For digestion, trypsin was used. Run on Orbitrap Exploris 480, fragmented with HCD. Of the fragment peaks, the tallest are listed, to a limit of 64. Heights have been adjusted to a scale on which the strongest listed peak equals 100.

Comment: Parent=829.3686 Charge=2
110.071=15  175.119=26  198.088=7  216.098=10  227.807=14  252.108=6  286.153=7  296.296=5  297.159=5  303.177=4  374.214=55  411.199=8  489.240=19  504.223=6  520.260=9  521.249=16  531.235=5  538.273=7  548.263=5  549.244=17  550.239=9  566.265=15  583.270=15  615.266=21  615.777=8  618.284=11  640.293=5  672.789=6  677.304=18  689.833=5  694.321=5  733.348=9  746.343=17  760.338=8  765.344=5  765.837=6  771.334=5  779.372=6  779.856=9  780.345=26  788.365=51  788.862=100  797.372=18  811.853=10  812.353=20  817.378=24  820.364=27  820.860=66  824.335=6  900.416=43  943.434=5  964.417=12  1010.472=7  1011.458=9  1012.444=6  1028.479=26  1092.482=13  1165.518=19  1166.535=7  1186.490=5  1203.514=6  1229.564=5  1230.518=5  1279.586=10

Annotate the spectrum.
  175.119 y1 +R
  303.177 y2 +Q
  374.214 y3 +A
  489.240 y4 +D
  618.284 y5 +E
  746.343 y6 +Q
  817.378 y7 +A
  964.417 y8 +M(+15.99)
  1092.482 y9 +Q
  615.266 y10^2 +H
  765.344 y13^2 +SVN
  216.098 b2 +QS
  566.265 b5 +VNH
  694.321 b6 +Q
  286.153 y2-NH3
  900.416 y8-CH4SO
  1028.479 y9-CH4SO
  583.270 y10-CH4SO^2
  198.088 b2-H2O
  297.159 b3-H2O
  411.199 b4-H2O
  548.263 b5-H2O
  549.244 b5-NH3
  677.304 b6-NH3
  824.335 b7-NH3
  538.273 a5
  797.372 p-CH4SO^2
  820.364 p-H2O^2
  820.860 p-NH3^2
  252.108 int(NH)
  110.071 imm H

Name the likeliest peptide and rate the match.
QSVNHQM(+15.99)AQEDAQR [0.99]

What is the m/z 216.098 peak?
You are looking at b2 at m/z 216.098, which corresponds to the first 2 residues (QS), charge 1+.

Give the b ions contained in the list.
b2, b5 and b6.